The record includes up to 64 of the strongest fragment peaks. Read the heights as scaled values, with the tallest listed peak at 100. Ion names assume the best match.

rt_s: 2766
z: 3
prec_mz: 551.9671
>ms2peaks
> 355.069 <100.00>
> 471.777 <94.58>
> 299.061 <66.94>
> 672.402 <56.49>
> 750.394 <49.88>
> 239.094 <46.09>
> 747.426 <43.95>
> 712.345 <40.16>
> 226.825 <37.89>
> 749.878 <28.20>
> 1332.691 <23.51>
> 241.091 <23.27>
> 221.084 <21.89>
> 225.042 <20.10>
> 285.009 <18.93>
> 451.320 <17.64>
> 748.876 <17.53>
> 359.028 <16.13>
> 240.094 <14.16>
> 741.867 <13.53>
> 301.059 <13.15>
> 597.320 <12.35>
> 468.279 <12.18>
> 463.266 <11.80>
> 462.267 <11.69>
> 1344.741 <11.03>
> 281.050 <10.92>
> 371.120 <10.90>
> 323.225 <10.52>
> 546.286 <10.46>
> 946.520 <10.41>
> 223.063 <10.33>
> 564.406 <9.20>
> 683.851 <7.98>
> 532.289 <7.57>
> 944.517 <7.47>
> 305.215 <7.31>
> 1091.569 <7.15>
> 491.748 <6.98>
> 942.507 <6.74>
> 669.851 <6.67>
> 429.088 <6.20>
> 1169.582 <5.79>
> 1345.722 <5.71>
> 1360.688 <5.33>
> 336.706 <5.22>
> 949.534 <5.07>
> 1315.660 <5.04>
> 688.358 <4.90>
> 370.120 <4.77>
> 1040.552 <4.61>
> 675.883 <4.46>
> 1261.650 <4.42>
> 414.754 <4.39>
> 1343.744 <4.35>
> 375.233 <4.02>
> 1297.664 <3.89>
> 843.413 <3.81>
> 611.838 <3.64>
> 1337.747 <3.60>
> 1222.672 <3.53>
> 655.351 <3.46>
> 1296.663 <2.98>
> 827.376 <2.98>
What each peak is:
471.78  y8^2+
672.40  y6
712.35  b3
597.32  b2
468.28  b1
463.27  y8-17^2+
462.27  y4
546.29  prec-17^3+
683.85  b9^2+
305.22  whole tag
491.75  b5^2+
1169.58  y10-17
336.71  y6^2+
1040.55  y9-17
1261.65  b8-18
414.75  y7^2+
375.23  y3
Assignment: (+304.21)-YEDNRPLSSIR
Est. probability: 0.99
Elemental formula: C65[13C]7H117N19[15N]2O23
Precursor mass error: -0.7 ppm
Share of listed intensity explained: 28%
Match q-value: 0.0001
Protein's organism: Bdellovibrio bacteriovorus
Order not fixed by the main ion series: P6-L7, I10-R11

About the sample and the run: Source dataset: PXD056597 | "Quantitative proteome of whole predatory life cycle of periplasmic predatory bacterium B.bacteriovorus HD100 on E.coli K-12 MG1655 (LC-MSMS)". The specimen is from Bdellovibrio bacteriovorus HD100. Conditions of this sample: strain: HD100 and K-12 MG1655; material: cell pellet; genotype: wild type; medium: Ca/HEPES buffer. The digestion used trypsin. Source instrument: Orbitrap Fusion Lumos.